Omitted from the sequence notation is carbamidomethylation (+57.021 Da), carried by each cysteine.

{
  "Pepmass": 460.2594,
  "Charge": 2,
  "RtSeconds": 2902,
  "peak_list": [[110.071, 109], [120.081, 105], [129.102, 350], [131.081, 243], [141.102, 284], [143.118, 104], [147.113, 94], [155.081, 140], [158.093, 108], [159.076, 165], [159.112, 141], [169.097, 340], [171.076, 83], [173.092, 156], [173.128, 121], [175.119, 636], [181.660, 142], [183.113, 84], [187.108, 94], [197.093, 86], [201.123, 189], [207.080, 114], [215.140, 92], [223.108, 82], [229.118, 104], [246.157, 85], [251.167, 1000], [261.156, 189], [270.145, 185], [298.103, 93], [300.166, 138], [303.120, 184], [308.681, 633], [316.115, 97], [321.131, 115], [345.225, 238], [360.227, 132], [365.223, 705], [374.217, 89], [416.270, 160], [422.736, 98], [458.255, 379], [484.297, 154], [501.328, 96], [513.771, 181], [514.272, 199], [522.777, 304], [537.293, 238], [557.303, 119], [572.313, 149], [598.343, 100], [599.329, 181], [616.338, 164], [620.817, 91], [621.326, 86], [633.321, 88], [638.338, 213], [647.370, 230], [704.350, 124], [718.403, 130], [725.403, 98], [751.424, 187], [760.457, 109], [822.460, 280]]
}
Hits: {"PALTGPHAR": "99%"}
Mods: none
Chemical formula: C40H66N14O11
Matched intensity: 24%
Bonds covered: 5 of 8
Taxon: Mycobacterium tuberculosis
Precursor neutral mass: 918.504 Da
Termini: one end was not made by the enzyme
Order not shown by the fragments: T4-H7
Fragment matches: 175.12 y1, 246.16 y2, 638.34 y6, 751.42 y7, 822.46 y8, 169.10 b2, 158.09 y1-NH3, 365.22 b4-H2O, 141.10 a2, 110.07 immonium H

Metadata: Sample from Mycobacterium tuberculosis H37Rv. The digestion used trypsin. Measurements were performed with Orbitrap Eclipse as the instrument.